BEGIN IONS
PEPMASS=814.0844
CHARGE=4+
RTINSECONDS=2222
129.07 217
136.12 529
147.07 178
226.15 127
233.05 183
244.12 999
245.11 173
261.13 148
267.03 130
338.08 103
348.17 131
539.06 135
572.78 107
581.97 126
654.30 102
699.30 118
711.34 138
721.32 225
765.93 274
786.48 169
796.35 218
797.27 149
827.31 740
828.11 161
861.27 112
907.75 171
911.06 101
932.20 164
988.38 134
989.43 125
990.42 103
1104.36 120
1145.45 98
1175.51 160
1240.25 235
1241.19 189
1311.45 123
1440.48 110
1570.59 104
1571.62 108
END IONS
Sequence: [Acetyl]-SHAKEDYDSSYDPYSYQADYDGHTGDPK (prob. 0.90)
Elemental formula: C141H189N35O55
Precursor mass error: +0.5 ppm
Bond coverage: 12 of 27
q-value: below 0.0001
Order not fixed by the main ion series: S1-H2, K4-D8, Y11-D12, P13-Q17, Y20-D21, H23-D26
Assigned peaks:
- y(1)-H2O, 129.07
- Y immonium, 136.12
- y(1), 147.07
- y(2)-H2O, 226.15
- y(2), 244.12
- b(2), 267.03
- b(3), 338.08
- b(10)++, 581.97
- y(6), 654.30
- y(7), 711.34
- y(16)++, 907.75
- b(8), 988.38
- y(9), 989.43
- y(10), 1104.36
- b(10)-NH3, 1145.45
- y(11), 1175.51
- b(12), 1440.48

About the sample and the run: The material is from Xenopus laevis. The sample: material: egg extract; extract: biotinylated H3.3 N-terminal tail peptide pull-down, streptavidin beads. Proteins were digested with trypsin. Mass spectrometer: Orbitrap Fusion. Fragmentation method: HCD. Fragment masses are of low resolution, good to about 0.5 m/z.